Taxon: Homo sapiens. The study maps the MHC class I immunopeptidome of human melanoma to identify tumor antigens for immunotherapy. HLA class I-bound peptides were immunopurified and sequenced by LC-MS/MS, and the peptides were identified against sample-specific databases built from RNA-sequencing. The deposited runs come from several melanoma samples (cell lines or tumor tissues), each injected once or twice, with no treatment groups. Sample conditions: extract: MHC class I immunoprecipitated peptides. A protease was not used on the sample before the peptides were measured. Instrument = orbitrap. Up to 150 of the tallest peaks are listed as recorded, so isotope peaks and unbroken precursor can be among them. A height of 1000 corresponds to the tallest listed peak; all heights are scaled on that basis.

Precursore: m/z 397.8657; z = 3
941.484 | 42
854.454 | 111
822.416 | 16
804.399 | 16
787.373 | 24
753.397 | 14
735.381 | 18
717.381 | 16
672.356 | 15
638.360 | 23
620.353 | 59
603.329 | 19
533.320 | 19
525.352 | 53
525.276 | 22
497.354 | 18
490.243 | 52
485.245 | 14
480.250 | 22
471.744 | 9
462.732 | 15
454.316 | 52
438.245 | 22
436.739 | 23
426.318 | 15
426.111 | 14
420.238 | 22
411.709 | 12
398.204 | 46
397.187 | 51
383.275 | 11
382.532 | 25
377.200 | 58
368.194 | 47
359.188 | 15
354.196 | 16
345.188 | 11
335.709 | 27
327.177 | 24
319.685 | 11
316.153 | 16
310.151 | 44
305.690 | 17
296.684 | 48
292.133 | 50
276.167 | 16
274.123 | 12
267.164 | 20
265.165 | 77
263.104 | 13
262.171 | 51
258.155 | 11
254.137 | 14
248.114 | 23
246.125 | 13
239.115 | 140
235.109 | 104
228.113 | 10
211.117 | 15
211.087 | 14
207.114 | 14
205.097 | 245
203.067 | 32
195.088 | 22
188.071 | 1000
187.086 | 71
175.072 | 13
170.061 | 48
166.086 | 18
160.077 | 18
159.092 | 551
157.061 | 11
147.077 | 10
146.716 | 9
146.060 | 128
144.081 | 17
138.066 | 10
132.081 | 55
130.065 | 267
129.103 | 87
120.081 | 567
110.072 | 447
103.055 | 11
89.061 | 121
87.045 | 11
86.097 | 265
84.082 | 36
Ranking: {"HTAKISDFSW": "99%"}
Modifications: none
Molecular formula: C55H78N14O16
Calculated monoisotopic mass: 1190.5720 Da
Precursor mass error: +2.7 ppm
Share of listed intensity explained: 51%
Bond coverage: 8 of 9
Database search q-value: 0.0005
Ions assigned: immonium K-NH3 84.08, immonium L/I 86.10, immonium H 110.07, immonium F 120.08, immonium W 159.09, int. SD-CO 175.07, y_1-H2O 187.09, int. SD 203.07, y_1 205.10, int. FS-CO 207.11, a_2 211.12, int. FS 235.11, b_2 239.12, int. DF 263.10, b_5-H2O++ 267.16, y_2-H2O 274.12, b_5++ 276.17, y_2 292.13, b_3 310.15, int. ISD 316.15, b_6++ 319.69, b_7-H2O++ 368.19, b_7++ 377.20, b_4-H2O 420.24, b_4 438.25, b_9-H2O++ 485.25, b_5-H2O 533.32, b_6-H2O 620.35, b_6 638.36, b_7-H2O 735.38, b_7 753.40